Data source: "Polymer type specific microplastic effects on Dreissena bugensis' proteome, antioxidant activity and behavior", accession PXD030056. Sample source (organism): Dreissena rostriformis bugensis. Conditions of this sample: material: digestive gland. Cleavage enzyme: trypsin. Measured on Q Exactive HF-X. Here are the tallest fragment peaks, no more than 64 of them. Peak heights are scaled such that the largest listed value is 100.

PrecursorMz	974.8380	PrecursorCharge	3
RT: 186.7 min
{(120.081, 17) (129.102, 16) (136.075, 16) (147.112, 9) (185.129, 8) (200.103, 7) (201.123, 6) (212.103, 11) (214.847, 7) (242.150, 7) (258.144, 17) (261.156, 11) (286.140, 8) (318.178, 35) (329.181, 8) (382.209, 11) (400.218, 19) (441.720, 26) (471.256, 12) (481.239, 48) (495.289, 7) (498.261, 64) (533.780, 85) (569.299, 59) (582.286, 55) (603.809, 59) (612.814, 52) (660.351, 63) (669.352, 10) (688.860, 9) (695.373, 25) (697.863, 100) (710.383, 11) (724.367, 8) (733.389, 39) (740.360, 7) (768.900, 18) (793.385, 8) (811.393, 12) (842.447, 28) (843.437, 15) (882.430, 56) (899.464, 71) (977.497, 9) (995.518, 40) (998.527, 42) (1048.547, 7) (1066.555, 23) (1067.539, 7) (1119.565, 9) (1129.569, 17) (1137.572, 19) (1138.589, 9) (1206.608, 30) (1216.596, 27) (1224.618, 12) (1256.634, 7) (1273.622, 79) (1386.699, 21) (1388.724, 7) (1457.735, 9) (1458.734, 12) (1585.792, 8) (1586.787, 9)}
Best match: SPTPGGGSVAALAASLGAALGSMVGFLTYGNK - strong
Mods: none; Theoretical neutral mass: 2921.4957 Da; Precursor mass error: -1.2 ppm; Intensity explained: 57%; Observed mass: 2921.492 Da; Order not shown by the fragments: S1-T3, P4-V9, G17-A18
Fragment ions: 120.081 (imm. F); 129.102 (y1-18); 136.075 (imm. Y); 147.112 (y1); 185.129 (internal-AL); 200.103 (internal-GAA); 201.123 (internal-SL); 212.103 (internal-PGG); 242.150 (internal-VAA); 258.144 (a3); 261.156 (y2); 286.140 (b3); 318.178 (y3); 329.181 (internal-SVAA); 441.720 (y8-17(2+)); 481.239 (y4); 582.286 (y5); 695.373 (y6); 740.360 (b9); 793.385 (b10-18); 811.393 (b10); 842.447 (y7); 882.430 (b11); 899.464 (y8); 977.497 (b12-18); 995.518 (b12); 998.527 (y9); 1048.547 (b13-18); 1066.555 (b13); 1119.565 (b14-18); 1129.569 (y10); 1137.572 (b14); 1206.608 (b15-18); 1216.596 (y11); 1224.618 (b15); 1273.622 (y12); 1386.699 (y13); 1457.735 (y14); 1458.734 (y14 13C); 1585.792 (y16); 1586.787 (y16 13C)